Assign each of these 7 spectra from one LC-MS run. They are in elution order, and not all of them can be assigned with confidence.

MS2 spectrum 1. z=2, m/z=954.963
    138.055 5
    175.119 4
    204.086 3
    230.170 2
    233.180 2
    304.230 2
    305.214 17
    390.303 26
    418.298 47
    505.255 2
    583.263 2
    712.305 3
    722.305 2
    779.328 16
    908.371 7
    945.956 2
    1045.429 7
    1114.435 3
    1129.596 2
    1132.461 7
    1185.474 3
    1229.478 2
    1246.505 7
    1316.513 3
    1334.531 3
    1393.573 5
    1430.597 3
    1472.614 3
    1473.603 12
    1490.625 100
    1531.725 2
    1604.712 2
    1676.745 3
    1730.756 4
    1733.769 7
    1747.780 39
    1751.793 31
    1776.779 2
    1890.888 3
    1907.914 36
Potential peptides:
#1 (+304.21)-IPFNSHEGGC(+57.02)GAAMR isolated at M+1 (99%)
Chemical formula: C74[13C]7H127N23[15N]2O24S2
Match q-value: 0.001
Protein match: ADP-ribosylhydrolase ARH1 (Adprh, Q02589)
Species: Rattus norvegicus
Matched peaks:
m/z 1490.625: y14+
m/z 418.298: b1+
m/z 1907.914: prec+
m/z 390.303: a1+
m/z 305.214: whole tag
m/z 779.328: y8+
m/z 1473.603: y14-NH3+
m/z 908.371: y9+
m/z 1045.429: y10+
m/z 1132.461: y11+
m/z 1246.505: y12+
m/z 1393.573: y13+
m/z 175.119: y1+
m/z 712.305: internal PFNSHE
m/z 1472.614: y14-H2O+
m/z 722.305: y7+
m/z 1531.725: b12+
m/z 1129.596: b7+
m/z 505.255: y5+
m/z 945.956: prec-NH3++
m/z 583.263: internal PFNSH
m/z 1229.478: y12-NH3+

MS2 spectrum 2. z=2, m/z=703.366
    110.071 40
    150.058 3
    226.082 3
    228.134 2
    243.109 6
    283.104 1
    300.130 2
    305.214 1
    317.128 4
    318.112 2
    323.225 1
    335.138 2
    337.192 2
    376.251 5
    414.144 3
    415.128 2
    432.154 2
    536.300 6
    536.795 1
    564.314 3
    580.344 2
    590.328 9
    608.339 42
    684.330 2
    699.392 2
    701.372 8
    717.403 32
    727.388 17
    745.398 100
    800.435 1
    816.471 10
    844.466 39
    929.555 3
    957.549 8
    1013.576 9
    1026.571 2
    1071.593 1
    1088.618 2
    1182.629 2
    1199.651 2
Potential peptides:
#1 (+304.21)-AMTHVINQGM (99%)
Chemical formula: C53[13C]7H101N15[15N]2O17S2
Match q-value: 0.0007
Matched peaks:
m/z 745.398: b4+
m/z 608.339: b3+
m/z 110.071: H immonium
m/z 844.466: b5+
m/z 717.403: a4+
m/z 727.388: b4-H2O+
m/z 816.471: a5+
m/z 590.328: b3-H2O+
m/z 957.549: b6+
m/z 243.109: internal NQ
m/z 536.300: b7++
m/z 376.251: b1+
m/z 317.128: y3-H2O+
m/z 150.058: y1+
m/z 929.555: a6+
m/z 1199.651: b8+
m/z 432.154: y4-NH3+
m/z 1182.629: b8-NH3+
m/z 228.134: internal IN
m/z 335.138: y3+
m/z 580.344: a3+
m/z 300.130: internal NQG
m/z 318.112: y3-NH3+
m/z 1071.593: b7+
m/z 305.214: whole tag

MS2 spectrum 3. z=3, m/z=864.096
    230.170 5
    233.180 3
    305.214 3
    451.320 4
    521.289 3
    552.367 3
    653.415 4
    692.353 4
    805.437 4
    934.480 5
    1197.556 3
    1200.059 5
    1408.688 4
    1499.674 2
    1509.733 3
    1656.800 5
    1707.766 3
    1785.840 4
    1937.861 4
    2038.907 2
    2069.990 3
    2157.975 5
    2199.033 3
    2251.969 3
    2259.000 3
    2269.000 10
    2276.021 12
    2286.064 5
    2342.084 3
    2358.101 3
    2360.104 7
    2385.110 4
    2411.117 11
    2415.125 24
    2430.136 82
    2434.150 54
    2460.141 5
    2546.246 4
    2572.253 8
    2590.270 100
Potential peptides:
#1 (+304.21)-SENGLEFTSSGSANTETTK(+304.21), carrying a sodium ion in place of a proton (+21.982 Da) at an undetermined site (40%)
#2 anything else (60%)
Matched peaks:
m/z 2590.270: prec+
m/z 1656.800: y13+
m/z 934.480: b6+
m/z 451.320: y1+
m/z 1408.688: y11+
m/z 692.353: b4+
m/z 805.437: b5+
m/z 1937.861: b16+
m/z 653.415: y3+
m/z 1785.840: y14+
m/z 552.367: y2+
m/z 305.214: whole tag
m/z 2069.990: y17+
m/z 2199.033: y18+
m/z 1509.733: y12+
m/z 521.289: b2+
m/z 2038.907: b17+

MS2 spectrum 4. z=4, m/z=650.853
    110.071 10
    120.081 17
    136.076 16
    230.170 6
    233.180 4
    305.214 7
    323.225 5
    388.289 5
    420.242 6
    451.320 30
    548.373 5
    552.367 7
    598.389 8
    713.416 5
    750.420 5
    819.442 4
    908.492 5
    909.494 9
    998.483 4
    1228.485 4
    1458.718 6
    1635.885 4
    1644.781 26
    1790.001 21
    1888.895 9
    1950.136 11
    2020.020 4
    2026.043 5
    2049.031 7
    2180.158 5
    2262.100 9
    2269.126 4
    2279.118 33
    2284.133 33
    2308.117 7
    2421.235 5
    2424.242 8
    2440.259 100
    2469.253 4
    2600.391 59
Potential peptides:
#1 (+304.21)-DIMEDTIEDK(+304.21)LDTK(+304.21) + a sodium ion in place of a proton (+21.982 Da) (site open) (40%)
#2 anything else (60%)
Matched peaks:
m/z 2600.391: prec+
m/z 451.320: y1+
m/z 1790.001: y10-H2O+
m/z 598.389: y5-NH3++
m/z 305.214: whole tag
m/z 2049.031: b12+
m/z 552.367: y2+
m/z 420.242: b1+

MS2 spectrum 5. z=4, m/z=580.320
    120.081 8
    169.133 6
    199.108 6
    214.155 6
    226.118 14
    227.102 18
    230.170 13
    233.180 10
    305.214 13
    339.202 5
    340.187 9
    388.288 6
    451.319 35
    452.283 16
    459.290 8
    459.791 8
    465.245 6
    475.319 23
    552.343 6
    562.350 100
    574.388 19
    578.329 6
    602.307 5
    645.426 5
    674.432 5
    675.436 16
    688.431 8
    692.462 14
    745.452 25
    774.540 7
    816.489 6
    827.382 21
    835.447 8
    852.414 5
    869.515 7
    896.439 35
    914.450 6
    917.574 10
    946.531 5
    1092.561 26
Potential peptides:
#1 (+304.21)-GIVNGAAPELPVPT(-18.01)GGPMAGAR (35%)
#2 anything else (65%)
Matched peaks:
m/z 896.439: y10+
m/z 1092.561: y12+
m/z 745.452: b5+
m/z 475.319: b2+
m/z 574.388: b3+
m/z 305.214: whole tag
m/z 340.187: internal PEL
m/z 688.431: b4+
m/z 869.515: b7-H2O+
m/z 816.489: b6+
m/z 602.307: y6+

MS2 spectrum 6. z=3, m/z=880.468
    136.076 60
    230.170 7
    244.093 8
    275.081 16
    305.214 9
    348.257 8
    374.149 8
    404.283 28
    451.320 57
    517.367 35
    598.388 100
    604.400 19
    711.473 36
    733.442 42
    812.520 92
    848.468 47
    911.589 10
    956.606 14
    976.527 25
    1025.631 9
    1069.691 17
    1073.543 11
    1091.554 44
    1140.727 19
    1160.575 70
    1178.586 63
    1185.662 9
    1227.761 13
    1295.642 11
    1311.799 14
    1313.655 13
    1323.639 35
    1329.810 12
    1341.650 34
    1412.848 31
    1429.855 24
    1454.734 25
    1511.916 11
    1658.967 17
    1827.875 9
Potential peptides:
#1 (+304.21)-VLSEDQDSYLC(+57.02)NVTLFK(+304.21) (99%)
Chemical formula: C105[13C]14H189N23[15N]4O37S
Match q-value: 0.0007
Matched peaks:
m/z 598.388: y2+
m/z 812.520: y4+
m/z 1160.575: b8-H2O+
m/z 1178.586: b8+
m/z 136.076: Y immonium
m/z 451.320: y1+
m/z 848.468: b5+
m/z 1091.554: b7+
m/z 733.442: b4+
m/z 711.473: y3+
m/z 517.367: b2+
m/z 1323.639: b9-H2O+
m/z 1341.650: b9+
m/z 404.283: b1+
m/z 1454.734: b10+
m/z 976.527: b6+
m/z 604.400: b3+
m/z 275.081: internal C(+57.02)N
m/z 1313.655: a9+
m/z 1073.543: b7-H2O+
m/z 911.589: y5+
m/z 1827.875: b13+
m/z 1025.631: y6+
m/z 305.214: whole tag
m/z 1185.662: y7+
m/z 374.149: internal C(+57.02)NV
m/z 244.093: internal DQ

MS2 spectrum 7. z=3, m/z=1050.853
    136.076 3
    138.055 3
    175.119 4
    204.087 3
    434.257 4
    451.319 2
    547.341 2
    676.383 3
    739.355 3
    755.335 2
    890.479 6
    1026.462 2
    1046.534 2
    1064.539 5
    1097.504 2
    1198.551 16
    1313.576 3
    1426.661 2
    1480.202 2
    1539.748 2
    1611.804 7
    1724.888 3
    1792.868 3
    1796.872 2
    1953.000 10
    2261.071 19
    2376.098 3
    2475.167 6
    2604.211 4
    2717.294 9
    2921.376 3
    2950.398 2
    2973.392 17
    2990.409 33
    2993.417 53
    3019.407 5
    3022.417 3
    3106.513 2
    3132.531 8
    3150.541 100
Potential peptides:
#1 (+304.21)-EIEVDSSPSVLEILDTAGTEQFASMR with a sodium ion in place of a proton (+21.982 Da); the site is not settled (90%)
Matched peaks:
m/z 3150.541: prec+
m/z 2261.071: y21+
m/z 1198.551: y11+
m/z 1953.000: b15+
m/z 2717.294: y25+
m/z 1611.804: b12+
m/z 2475.167: y23+
m/z 890.479: b5+
m/z 1064.539: b7+
m/z 2604.211: y24+
m/z 175.119: y1+
m/z 434.257: b1+
m/z 2376.098: y22+
m/z 1313.576: y12+
m/z 676.383: b3+
m/z 739.355: y6+
m/z 1724.888: b13+
m/z 1097.504: y10+
m/z 1026.462: y9+
m/z 1539.748: y14+
m/z 1046.534: b7-H2O+
m/z 1426.661: y13+
m/z 547.341: b2+

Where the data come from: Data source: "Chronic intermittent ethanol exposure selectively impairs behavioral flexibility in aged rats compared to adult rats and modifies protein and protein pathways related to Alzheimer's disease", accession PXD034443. Organism of origin: Rattus norvegicus. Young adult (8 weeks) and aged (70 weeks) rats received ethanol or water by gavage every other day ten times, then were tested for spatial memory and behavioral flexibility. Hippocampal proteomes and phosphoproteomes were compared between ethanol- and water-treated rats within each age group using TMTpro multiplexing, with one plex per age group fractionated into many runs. Experimental condition: material: hippocampus; time: aged (70 weeks old at start); tmt mix: ethanol gavage and water gavage rats; fraction: 17. The protease used was trypsin. These spectra were measured on Q Exactive HF.